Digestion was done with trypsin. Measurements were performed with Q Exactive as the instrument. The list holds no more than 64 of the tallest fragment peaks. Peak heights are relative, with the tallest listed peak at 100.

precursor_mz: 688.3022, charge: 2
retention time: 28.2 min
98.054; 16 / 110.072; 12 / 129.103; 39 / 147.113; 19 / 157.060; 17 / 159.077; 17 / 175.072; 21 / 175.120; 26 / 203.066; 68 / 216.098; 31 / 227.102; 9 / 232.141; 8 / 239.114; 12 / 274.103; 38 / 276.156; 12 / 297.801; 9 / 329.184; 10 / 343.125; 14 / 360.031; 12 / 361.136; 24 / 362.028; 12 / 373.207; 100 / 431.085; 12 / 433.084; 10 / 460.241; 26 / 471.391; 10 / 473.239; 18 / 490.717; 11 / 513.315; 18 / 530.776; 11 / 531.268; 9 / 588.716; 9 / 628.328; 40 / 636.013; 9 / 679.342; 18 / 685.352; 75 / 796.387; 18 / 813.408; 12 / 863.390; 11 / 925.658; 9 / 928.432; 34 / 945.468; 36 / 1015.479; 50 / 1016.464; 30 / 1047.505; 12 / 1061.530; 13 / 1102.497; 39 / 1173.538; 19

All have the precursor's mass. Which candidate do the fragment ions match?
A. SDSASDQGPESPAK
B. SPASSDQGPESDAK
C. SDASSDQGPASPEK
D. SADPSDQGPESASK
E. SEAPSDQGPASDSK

Option C: SDASSDQGPASPEK.

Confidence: almost certain, 99%
Fragment matches: 147.113 is y1; 276.156 is y2; 373.207 is y3; 460.241 is y4; 531.268 is y5; 628.328 is y6; 685.352 is y7; 813.408 is y8; 928.432 is y9; 1015.479 is y10; 1102.497 is y11; 1173.538 is y12; 203.066 is b2; 274.103 is b3; 361.136 is b4; 129.103 is y1-H2O; 796.387 is y8-NH3; 343.125 is b4-H2O; 175.072 is a2; 159.077 is int AS; 227.102 is int PE